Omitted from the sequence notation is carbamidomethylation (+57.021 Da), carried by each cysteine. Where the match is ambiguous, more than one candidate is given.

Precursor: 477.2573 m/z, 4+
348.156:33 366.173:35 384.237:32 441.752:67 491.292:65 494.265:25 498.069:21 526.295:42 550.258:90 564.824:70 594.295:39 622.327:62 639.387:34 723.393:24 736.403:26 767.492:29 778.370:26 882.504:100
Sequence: SPHVELDFVDKIHEIK (prob. 0.99)
Molecular formula: C87H136N22O26 | Precursor mass error: +0.3 ppm | Explained intensity: 79% | Cleavages seen: 8 of 15 | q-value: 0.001 | Peptide ends: one end was not made by the enzyme | Order not shown by the fragments: S1-E5, H13-K16
Assigned peaks:
y7	882.504
b5	550.258
y9(2+)	564.824
y7(2+)	441.752
y8(2+)	491.292
y10(2+)	622.327
y4	526.295
internal-HVE	366.173
y5	639.387
y6(2+)	384.237
y6	767.492
b7	778.370

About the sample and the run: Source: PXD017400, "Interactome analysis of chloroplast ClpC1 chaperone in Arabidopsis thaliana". Sample source (organism): Arabidopsis thaliana. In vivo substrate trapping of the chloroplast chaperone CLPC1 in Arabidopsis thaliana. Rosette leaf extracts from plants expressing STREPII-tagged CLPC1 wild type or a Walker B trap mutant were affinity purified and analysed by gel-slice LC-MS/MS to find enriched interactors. Recorded for this sample: material: rosette leaf, StrepTactin affinity eluate. Protein cleavage by trypsin. Which instrument? Q Exactive.